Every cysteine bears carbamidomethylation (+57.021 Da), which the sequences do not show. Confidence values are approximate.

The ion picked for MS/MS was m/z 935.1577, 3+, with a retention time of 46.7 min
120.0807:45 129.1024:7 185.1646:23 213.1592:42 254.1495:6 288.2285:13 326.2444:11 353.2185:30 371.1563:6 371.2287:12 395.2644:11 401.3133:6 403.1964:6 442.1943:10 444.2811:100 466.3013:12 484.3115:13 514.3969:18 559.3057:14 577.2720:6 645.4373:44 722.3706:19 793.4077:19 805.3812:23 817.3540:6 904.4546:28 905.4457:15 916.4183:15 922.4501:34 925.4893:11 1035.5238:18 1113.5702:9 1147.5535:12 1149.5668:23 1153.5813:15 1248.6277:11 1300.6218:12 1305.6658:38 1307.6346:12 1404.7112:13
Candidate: VIISAPSADAPMFVVGVNLEAYDPSLK (confidence 99%)
Chemical formula: C128H203N29O39S
Precursor mass error: -0.0 ppm
Matched intensity: 63%
Bond coverage: 14 of 26
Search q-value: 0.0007
Measured neutral mass: 2802.451 Da
Marked peaks:
120.0807 45 imm F
129.1024 7 y1-H2O
185.1646 23 a2
213.1592 42 b2
254.1495 6 n/a
288.2285 13 n/a
326.2444 11 b3
353.2185 30 n/a
371.1563 6 int(PSAD)
371.2287 12 n/a
395.2644 11 b4-H2O
401.3133 6 n/a
403.1964 6 n/a
442.1943 10 int(PSADA)
444.2811 100 y4
466.3013 12 b5-H2O
484.3115 13 b5
514.3969 18 n/a
559.3057 14 y5
577.2720 6 n/a
645.4373 44 n/a
722.3706 19 y6
793.4077 19 y7
805.3812 23 n/a
817.3540 6 n/a
904.4546 28 n/a
905.4457 15 n/a
916.4183 15 n/a
922.4501 34 y8
925.4893 11 b10
1035.5238 18 y9
1113.5702 9 n/a
1147.5535 12 n/a
1149.5668 23 y10
1153.5813 15 b12
1248.6277 11 y11
1300.6218 12 n/a
1305.6658 38 y12
1307.6346 12 n/a
1404.7112 13 n/a

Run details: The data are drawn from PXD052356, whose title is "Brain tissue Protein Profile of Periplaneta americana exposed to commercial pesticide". The sample was prepared from Periplaneta americana. Sample details: material: brain tissue; treatment: commercial pesticide (Laxman Rekha). Protease used: trypsin. Fragmentation by HCD; spectra measured on Q Exactive.